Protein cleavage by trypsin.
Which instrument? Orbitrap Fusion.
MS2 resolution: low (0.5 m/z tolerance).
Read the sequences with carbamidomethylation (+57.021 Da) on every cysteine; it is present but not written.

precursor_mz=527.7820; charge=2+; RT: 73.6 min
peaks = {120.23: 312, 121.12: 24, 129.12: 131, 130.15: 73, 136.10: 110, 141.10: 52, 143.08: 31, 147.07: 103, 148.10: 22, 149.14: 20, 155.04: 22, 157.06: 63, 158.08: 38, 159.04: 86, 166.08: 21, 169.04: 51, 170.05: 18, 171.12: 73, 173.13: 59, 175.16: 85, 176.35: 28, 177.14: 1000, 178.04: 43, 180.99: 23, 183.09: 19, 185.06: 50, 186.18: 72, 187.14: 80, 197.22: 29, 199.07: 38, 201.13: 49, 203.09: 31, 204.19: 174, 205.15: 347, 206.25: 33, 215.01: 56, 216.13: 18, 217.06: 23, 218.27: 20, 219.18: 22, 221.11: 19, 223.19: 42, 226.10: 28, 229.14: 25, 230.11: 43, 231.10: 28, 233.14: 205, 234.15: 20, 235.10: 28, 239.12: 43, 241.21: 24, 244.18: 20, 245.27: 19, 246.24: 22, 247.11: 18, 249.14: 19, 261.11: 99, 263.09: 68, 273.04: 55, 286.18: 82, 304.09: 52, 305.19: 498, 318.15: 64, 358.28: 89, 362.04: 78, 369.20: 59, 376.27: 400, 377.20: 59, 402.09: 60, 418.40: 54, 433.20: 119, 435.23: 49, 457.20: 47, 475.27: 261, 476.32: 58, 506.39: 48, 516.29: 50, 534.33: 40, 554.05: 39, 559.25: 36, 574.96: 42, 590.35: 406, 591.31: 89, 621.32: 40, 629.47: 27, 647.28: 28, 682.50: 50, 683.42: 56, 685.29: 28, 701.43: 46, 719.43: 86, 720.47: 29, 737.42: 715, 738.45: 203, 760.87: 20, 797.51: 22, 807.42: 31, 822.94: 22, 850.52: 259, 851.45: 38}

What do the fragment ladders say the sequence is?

The precursor's neutral mass is 1053.549 Da, given m/z 527.7820 and charge 2+.

Series: y; read from: C-terminus; start: water plus a proton (19.018):
y1 147.07: +128.05 = K/Q
y2 204.19: +57.12 = G
y3 305.19: +101.00 = T
y4 376.27: +71.08 = A
y5 475.27: +99.00 = V
y6 590.35: +115.08 = D
y7 737.42: +147.07 = F
y8 850.52: +113.10 = L/I
From the final y ion to the whole peptide (MH+): 204.04 = a gap (could be F + G, or G + M(+15.99), in either order)

Reading the b ions from the N-terminus, with a proton (1.007) as the start:
b2 205.15: +204.14 = a gap (could be F + G, or G + M(+15.99), in either order)
b3 318.15: +113.00 = L/I

What the steps support is {204.14}LFDVATG(K/Q); they leave the rest open. L = Leu or Ile.

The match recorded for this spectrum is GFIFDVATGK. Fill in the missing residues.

Gap 204.14 -> GF (204.090)
Its calculated mass is 1053.549 Da, and the precursor gives 1053.549.

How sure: 0.99
Fragment assignments: {"y1 +K": 147.07, "y2 +G": 204.19, "y3 +T": 305.19, "y4 +A": 376.27, "y5 +V": 475.27, "y6 +D": 590.35, "y7 +F": 737.42, "y8 +I": 850.52, "b2 +GF": 205.15, "b3 +I": 318.15, "y1-H2O": 129.12, "y2-H2O": 186.18, "y4-H2O": 358.28, "y7-H2O": 719.43, "a2": 177.14, "b2-H2O or y2-NH3": 187.14, "immonium F": 120.23, "y4 iso1": 377.20, "y5 iso1": 476.32, "y6 iso1": 591.31, "y7 iso1": 738.45}